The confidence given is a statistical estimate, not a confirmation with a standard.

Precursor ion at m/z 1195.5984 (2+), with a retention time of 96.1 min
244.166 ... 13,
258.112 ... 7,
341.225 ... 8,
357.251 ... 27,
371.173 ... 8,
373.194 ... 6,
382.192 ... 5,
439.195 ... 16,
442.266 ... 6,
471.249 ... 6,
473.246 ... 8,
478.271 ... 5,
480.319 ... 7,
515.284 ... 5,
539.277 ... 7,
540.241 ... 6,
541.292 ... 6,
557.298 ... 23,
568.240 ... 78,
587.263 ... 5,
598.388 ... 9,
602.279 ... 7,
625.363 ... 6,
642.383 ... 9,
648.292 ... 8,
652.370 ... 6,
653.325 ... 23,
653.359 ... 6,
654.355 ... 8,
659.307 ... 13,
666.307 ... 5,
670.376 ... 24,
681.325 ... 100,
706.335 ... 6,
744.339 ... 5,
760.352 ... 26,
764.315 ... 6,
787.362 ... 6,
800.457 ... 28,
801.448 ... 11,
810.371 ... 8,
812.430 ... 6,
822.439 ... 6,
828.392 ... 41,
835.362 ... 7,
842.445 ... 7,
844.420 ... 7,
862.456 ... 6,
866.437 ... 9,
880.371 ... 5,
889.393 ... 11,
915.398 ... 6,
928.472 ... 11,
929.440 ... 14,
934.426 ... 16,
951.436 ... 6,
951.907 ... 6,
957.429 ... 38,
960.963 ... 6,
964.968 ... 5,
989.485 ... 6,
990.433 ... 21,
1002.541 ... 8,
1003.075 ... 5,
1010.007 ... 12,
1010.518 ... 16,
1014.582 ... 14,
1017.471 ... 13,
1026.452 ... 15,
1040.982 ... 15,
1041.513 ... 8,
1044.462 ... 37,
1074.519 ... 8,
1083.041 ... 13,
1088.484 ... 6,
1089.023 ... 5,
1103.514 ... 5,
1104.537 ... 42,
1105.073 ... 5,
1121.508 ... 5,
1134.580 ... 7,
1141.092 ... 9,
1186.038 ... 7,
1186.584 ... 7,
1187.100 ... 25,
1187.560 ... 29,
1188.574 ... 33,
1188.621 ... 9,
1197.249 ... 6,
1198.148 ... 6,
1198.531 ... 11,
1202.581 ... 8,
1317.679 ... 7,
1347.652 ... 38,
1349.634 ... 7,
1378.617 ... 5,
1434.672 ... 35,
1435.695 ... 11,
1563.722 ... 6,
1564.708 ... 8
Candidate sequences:
- NLITDIC[Propionamide]TEQC[Propionamide]TLSDQLLPK (99%)
Molecular formula: C101H172N26O36S2; Calculated mass: 2389.1869 Da; Precursor error: -1.9 ppm; Matched intensity: 19%; Bonds covered: 12 of 19; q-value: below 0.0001; Species: Homo sapiens; Precursor neutral mass: 2389.182 Da; Order taken from the database: N1-I3, T8-E9, T12-L13, S14-D15, Q16-L17, P19-K20
Peak labels: 800.46 y7 | 357.25 y3 | 1187.10 p-NH3++ | 670.38 b6 | 557.30 b5 | 1014.58 y9 | 244.17 y2 | 1188.62 y10 | 642.38 a6 | 598.39 y5 | 341.23 b3 | 1202.58 b10 | 1074.52 b9 | 844.42 b7 | 1186.58 p-H2O++ | 539.28 b5-H2O | 442.27 b4 | 652.37 b6-H2O | 653.36 b6-NH3
Looks chimeric with: FYQEIFESPFLTETGEYYK, 2+, precursor 1196.06. Ions: 568.24 b4 | 659.31 y5 | 681.33 b5 | 760.35 y6 | 828.39 b6 | 889.39 y7 | 1347.65 y11 | 1563.72 y13

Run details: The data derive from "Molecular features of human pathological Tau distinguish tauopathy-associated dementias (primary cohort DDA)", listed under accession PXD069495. The analysed material came from Homo sapiens. Sample details: material: cerebral cortex; clinical group: chronic traumatic encephalopathy; extract: sarkosyl-insoluble fraction. The digest was prepared with trypsin. MS/MS acquired on timsTOF Pro.